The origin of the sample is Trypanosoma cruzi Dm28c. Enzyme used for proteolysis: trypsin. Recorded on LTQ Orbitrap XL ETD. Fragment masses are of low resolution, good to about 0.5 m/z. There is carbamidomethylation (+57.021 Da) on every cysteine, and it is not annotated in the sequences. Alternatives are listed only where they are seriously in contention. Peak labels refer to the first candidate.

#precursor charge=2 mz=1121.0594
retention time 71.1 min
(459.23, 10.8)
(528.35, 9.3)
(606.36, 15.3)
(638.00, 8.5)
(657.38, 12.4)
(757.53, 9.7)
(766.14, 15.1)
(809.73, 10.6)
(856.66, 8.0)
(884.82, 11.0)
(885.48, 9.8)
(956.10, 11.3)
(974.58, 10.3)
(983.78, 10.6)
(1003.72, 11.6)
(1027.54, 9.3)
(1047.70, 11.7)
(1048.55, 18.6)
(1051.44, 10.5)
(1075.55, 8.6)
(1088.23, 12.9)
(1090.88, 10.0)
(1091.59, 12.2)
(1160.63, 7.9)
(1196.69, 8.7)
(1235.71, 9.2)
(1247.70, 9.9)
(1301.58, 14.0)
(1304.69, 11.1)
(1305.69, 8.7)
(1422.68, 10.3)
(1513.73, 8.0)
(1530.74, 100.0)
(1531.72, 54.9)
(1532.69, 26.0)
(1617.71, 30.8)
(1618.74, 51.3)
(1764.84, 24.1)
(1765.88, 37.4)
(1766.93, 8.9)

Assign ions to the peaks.
b4-H2O at 459.23 | y4 at 528.35 | b5-H2O at 606.36 | y5 at 657.38 | y13++ at 766.14 | y14++ at 809.73 | y8 at 1047.70 | y9 at 1160.63 | y10 at 1247.70 | y11 at 1304.69 | y11 isotope at 1305.69 | y13-NH3 at 1513.73 | y13 at 1530.74 | y13 isotope at 1531.72 | y14 at 1617.71 | y15 at 1764.84

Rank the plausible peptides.
YITVFSPEGSLYQVEYAFK (confidence 99%)

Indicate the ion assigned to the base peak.
m/z 1530.74 is y13: the last 13 residues (PEGSLYQVEYAFK), charge 1+.

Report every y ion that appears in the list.
y4, y5, y8, y9, y10, y11, y13, y14 and y15.

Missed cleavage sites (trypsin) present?
Zero.

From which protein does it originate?
Proteasome subunit alpha type (ECC02_005939, A0A7J6Y2Z0), residues 9 to 27; it is shared, with other genes numbering 2.